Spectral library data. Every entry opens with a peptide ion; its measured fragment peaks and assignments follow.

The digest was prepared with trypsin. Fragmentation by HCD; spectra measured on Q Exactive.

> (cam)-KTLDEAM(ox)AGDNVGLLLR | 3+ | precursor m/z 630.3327
130.086: 10.6
136.076: 17.5
141.102: 16.6
143.118: 22.1 (int. GL-CO)
147.113: 20.2
159.092: 5.2
169.097: 5.5
171.113: 13.6 (int. GL)
173.129: 13.6
175.119: 17.5 (y1)
186.124: 9.5 (b1)
187.108: 10.2
200.140: 10.1
201.123: 12.7 (int. LD-CO)
219.080: 6.1 (int. AM(ox))
228.134: 8.4
229.118: 6.7 (int. LD)
234.145: 6.1
244.093: 6.3 (int. AGD)
251.103: 67.5
260.197: 12.9
279.098: 15.1
284.197: 6.1 (int. GLL)
285.156: 21.2
288.203: 11.2 (y2)
322.140: 7.4
332.229: 6.7
358.136: 5.6 (int. AGDN)
358.184: 5.4 (b6++)
370.245: 10.7
371.229: 10.2
388.255: 14.3
401.287: 13.0 (y3)
431.703: 9.2 (b7++)
447.257: 10.5
498.303: 7.7
499.287: 11.2
514.373: 6.5 (y4)
515.283: 14.1 (b4)
516.316: 21.3
560.341: 7.9
571.393: 100.0 (y5)
613.156: 6.4
644.325: 14.3 (b5)
660.368: 6.5
670.462: 18.4 (y6)
675.367: 10.2
697.353: 6.0 (b6-H2O)
715.362: 50.1 (b6)
716.430: 19.9
731.404: 11.7
784.504: 19.5 (y7)
830.474: 7.3
844.493: 8.1
861.446: 18.0
862.386: 13.0
899.532: 13.4 (y8)
939.526: 8.4 (y9-NH3)
956.553: 24.1 (y9)
959.516: 10.2
974.535: 5.3
1010.570: 5.9 (y10-NH3)
1027.591: 20.7 (y10)
1088.577: 5.8
Confidence: probable

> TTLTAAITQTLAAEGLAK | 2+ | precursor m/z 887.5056
129.102: 14.5 (y1-H2O)
130.086: 11.8 (y1-NH3)
143.118: 10.0 (int. GL-CO)
147.113: 11.6 (y1)
171.113: 8.1 (int. GL)
173.092: 12.5 (int. TA)
175.108: 12.1 (a2)
185.092: 30.7 (b2-H2O)
187.144: 10.1 (int. TL-CO)
197.128: 14.2 (int. TL-H2O)
201.123: 7.6 (y2-NH3)
203.103: 24.6 (b2)
215.139: 24.0 (int. TL)
218.150: 17.9 (y2)
243.134: 6.7
244.129: 17.9 (int. TAA)
256.129: 7.9
268.165: 12.4 (int. LTA-H2O)
286.176: 12.1 (int. LTA)
298.176: 47.0 (b3-H2O)
300.155: 7.4 (int. EGL)
316.187: 11.7 (b3)
327.166: 8.7
329.218: 6.6
339.167: 14.2
339.202: 9.4
357.178: 8.0
357.213: 19.6 (int. LTAA)
369.213: 13.4
388.255: 32.7 (y4)
399.224: 18.5 (b4-H2O)
410.203: 9.3
417.234: 13.9 (b4)
426.234: 6.8
428.214: 8.4
434.240: 6.9
440.250: 15.0
452.251: 20.9
458.261: 9.9
470.261: 19.5 (b5-H2O)
488.273: 7.7 (b5)
497.273: 10.0
505.277: 7.5
515.283: 9.1
517.298: 21.8 (y5)
523.288: 28.9
541.298: 34.1 (b6-H2O)
559.308: 21.5 (b6)
588.335: 29.1 (y6)
636.372: 6.8
654.381: 9.7 (b7-H2O)
659.372: 33.3 (y7)
772.454: 18.4 (y8)
873.504: 31.2 (y9)
984.538: 11.2 (b10-H2O)
1001.562: 23.7 (y10)
1102.610: 100.0 (y11)
1158.623: 10.7
1159.626: 15.4
1160.629: 16.2
1215.695: 53.4 (y12)
1286.732: 50.9 (y13)
1357.770: 28.1 (y14)
1458.817: 17.8 (y15)
Confidence: secure